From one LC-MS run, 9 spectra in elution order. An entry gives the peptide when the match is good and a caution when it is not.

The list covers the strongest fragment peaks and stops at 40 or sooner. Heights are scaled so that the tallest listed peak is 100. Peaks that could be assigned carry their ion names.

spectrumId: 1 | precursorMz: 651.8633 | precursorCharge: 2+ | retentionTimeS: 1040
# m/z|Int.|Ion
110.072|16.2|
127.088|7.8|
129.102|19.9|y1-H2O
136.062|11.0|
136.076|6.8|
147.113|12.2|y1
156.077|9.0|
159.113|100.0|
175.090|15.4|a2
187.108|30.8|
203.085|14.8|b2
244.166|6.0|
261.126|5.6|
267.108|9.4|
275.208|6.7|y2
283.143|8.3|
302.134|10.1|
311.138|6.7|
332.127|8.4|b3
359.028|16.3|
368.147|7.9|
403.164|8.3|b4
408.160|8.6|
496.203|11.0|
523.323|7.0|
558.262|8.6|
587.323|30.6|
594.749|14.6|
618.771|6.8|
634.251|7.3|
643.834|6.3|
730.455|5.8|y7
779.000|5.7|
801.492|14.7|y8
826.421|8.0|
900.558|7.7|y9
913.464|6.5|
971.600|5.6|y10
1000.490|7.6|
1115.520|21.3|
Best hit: AMEAVAAQGKAKK [0.99]

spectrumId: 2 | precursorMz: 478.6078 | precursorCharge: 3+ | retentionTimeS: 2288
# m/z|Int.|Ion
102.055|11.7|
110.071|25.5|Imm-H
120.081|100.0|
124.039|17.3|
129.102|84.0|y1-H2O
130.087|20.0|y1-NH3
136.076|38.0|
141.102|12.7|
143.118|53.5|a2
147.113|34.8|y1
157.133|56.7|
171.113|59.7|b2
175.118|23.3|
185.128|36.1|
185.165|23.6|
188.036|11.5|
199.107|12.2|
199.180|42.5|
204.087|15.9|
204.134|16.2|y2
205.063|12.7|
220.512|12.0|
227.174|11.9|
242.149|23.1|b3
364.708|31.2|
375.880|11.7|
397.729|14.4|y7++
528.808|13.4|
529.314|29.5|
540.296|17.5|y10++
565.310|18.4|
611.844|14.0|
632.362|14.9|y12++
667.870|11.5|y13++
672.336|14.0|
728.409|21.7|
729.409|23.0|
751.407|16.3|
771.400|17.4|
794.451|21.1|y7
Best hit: VAALGLDPDKHLGK [0.99]

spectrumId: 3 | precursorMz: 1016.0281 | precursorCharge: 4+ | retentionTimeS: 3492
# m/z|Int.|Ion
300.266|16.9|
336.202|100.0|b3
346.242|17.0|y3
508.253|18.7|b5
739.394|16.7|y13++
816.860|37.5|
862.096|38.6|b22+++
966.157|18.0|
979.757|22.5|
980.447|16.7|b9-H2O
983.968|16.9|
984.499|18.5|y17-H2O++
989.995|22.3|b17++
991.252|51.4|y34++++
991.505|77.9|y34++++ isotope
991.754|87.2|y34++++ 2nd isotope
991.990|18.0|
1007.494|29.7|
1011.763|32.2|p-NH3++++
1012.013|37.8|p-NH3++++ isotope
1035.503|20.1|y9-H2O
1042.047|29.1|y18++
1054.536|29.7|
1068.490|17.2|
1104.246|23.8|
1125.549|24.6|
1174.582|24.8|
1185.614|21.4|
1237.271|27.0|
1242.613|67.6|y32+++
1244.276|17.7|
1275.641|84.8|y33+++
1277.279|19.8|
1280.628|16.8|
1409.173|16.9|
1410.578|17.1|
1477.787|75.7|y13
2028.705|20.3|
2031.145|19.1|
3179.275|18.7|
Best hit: VHVGDEDFVHLRVFQSLPHENKPLTLSNYQTNKAK [0.60]

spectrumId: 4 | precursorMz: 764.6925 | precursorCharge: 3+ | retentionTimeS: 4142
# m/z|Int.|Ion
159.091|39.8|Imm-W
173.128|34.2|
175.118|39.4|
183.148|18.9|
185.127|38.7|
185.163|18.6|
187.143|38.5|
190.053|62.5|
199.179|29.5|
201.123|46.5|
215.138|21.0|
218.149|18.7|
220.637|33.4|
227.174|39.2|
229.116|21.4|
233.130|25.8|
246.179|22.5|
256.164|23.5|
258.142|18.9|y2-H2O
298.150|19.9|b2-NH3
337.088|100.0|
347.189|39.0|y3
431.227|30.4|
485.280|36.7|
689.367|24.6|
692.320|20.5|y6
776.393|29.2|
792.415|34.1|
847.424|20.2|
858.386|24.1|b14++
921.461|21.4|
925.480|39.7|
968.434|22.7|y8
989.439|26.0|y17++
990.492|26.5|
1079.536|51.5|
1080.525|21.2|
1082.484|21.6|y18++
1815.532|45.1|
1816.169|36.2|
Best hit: KWGFTKFNADEFEDMVAEK [0.90]

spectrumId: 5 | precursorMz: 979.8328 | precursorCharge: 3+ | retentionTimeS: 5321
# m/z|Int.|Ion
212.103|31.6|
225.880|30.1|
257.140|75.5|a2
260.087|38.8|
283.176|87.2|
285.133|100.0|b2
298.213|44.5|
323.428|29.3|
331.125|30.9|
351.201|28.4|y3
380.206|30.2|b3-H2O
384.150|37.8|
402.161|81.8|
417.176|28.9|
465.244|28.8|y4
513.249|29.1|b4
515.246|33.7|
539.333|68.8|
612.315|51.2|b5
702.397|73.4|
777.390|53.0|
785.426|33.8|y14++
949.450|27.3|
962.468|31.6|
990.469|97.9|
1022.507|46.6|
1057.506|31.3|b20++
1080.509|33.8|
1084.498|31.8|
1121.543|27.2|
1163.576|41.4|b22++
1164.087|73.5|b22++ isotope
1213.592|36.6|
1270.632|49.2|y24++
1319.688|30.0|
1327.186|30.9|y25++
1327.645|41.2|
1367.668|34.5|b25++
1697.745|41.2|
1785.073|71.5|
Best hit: HFIDVGAGVIDEDYRGNVGVVLFNFGK [0.90]

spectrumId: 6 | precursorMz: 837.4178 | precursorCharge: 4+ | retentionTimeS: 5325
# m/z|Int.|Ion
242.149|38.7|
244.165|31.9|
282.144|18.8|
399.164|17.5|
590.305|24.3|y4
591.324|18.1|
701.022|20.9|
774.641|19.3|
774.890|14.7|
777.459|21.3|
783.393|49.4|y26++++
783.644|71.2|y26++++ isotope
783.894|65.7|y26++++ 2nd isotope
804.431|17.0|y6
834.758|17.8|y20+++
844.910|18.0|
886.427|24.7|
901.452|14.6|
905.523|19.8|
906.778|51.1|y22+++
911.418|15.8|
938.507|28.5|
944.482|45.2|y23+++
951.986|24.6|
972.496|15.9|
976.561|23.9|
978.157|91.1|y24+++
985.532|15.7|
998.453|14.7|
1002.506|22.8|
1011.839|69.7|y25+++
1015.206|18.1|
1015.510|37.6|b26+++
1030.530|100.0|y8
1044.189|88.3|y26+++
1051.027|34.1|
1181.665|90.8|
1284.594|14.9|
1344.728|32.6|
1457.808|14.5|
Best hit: TDPTTLTDEEINRFARLDIDPETITWQR [0.90]
Likely co-fragmented peptide: VAALEASGTLAALYPVAFSSHLVPK [z=3] - b3 242.149, y2 244.165, y11 1181.665, y12 1344.728, y13 1457.808

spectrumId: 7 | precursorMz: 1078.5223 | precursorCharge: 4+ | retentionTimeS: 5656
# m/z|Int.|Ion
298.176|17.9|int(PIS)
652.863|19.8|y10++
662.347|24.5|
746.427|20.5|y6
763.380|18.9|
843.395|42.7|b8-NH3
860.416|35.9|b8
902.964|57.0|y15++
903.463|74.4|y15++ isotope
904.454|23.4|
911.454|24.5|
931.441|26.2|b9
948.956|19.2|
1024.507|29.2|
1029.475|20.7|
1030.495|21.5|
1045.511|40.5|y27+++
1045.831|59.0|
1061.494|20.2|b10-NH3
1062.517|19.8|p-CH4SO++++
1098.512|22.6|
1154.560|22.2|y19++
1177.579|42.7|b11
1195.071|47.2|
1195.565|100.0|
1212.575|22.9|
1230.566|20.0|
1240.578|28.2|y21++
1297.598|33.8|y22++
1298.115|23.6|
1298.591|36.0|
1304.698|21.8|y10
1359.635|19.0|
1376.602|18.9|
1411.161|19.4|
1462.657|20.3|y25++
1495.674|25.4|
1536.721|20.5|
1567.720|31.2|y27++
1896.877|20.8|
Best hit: IGYNPDTVAFVPISGWNGDNM(ox)LEPSANMPWFKGWKVTR [0.85]

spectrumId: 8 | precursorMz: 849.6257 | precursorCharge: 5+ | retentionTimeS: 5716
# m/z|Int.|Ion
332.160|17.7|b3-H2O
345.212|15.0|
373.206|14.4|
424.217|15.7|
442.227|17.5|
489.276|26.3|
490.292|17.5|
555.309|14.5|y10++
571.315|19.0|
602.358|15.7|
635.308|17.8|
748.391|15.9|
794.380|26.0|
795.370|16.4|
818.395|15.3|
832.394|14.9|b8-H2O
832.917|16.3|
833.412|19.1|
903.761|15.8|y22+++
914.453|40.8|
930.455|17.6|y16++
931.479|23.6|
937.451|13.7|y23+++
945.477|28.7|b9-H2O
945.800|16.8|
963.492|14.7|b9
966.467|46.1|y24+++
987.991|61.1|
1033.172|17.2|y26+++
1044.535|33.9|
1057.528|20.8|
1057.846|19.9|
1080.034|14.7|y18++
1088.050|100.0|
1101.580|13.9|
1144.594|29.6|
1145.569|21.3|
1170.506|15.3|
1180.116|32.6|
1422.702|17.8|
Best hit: YSVWIGGSILASLSTFQQM(ox)WISKQEYDESGPSIVHRK [0.60]

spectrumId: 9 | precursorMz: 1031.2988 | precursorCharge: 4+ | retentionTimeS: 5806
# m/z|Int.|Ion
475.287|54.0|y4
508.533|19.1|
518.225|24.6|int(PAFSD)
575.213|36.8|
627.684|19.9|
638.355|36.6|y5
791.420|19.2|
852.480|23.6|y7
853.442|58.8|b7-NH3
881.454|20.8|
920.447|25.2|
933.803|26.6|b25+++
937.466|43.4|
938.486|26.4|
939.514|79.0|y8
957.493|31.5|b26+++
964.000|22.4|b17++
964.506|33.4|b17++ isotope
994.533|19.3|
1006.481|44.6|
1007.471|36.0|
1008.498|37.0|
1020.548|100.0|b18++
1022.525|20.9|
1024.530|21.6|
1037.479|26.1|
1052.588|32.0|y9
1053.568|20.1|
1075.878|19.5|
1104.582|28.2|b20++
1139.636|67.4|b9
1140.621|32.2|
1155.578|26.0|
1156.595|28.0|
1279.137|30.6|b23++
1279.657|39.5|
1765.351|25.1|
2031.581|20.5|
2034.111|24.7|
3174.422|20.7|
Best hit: KLQEELERLHAGPEPQALPAFSDLEALSLSTLYSLQK [0.90]

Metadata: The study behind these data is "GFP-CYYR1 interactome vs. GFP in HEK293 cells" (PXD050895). The origin of the sample is Homo sapiens. Recorded for this sample: strain: HEK293; material: cell lysate; extract: GFP-Trap affinity pull-down. The sample was digested using trypsin. Run on Q Exactive HF-X, fragmented with HCD.